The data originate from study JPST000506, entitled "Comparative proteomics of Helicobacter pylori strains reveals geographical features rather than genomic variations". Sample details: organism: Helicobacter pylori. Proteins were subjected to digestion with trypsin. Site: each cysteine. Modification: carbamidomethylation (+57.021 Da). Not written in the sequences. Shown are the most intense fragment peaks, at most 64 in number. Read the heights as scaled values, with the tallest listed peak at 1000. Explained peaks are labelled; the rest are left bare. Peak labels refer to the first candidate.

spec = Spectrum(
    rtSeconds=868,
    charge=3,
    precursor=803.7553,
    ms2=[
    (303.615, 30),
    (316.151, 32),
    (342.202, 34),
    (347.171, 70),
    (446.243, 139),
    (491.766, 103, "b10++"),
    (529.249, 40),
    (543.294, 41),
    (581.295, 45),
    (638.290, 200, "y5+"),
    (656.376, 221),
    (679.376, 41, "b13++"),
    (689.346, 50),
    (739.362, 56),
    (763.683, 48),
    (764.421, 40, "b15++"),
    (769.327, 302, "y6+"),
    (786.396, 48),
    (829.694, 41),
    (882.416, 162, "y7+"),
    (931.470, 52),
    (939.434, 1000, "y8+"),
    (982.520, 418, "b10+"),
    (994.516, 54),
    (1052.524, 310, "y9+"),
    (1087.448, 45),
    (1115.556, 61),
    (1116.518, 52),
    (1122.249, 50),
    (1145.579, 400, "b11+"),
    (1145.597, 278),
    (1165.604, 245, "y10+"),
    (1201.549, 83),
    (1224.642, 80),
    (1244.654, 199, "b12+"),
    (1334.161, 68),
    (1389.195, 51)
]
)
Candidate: SAIKDGEPLAYVLLGIMYENGR (0.90)
Modifications: none | Calculated mass: 2408.2410 Da | Mass error: +1.3 ppm | Matched intensity: 66% | Cleavages seen: 8 of 21 | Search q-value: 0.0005 | Source protein: beta-lactamase (BIZ48_07090, A0A1Q9JC01) | Location: 55-76 | Taxon: Helicobacter pylori | Measured neutral mass: 2408.244 Da